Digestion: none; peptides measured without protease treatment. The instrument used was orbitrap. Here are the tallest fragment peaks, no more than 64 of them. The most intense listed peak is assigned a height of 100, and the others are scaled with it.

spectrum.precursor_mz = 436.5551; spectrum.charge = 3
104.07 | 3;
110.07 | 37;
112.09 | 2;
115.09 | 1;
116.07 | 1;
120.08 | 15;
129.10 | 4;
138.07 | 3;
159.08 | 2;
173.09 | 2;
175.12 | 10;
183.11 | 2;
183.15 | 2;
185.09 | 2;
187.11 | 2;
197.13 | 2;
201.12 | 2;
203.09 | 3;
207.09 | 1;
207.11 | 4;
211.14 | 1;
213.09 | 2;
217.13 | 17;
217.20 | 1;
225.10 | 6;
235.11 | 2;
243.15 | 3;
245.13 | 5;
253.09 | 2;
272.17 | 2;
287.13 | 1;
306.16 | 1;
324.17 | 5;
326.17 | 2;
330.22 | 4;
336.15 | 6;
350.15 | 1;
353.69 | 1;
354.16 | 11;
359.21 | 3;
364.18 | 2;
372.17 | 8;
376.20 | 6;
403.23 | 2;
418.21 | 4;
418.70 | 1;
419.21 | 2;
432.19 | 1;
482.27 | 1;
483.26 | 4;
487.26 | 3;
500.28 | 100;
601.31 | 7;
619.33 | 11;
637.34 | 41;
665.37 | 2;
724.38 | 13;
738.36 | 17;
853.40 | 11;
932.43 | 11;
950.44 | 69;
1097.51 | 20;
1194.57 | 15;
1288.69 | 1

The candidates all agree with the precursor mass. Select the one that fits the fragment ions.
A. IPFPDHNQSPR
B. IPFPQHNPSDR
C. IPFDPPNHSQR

Result: A, IPFPDHNQSPR.

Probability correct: 0.99
Fragment assignments:
Imm-H	110.07
Imm-R-NH3	112.09
Imm-F	120.08
y1	175.12
a2	183.15
int. SP	185.09
b2	211.14
int. PD	213.09
int. PF-CO	217.13
int. DH-CO	225.10
int. PF	245.13
int. DH	253.09
y2	272.17
a3	330.22
int. PDH	350.15
y3	359.21
y4	487.26
y5	601.31
y6	738.36
y7	853.40
b8-NH3	932.43
y8	950.44
y9	1097.51
y10	1194.57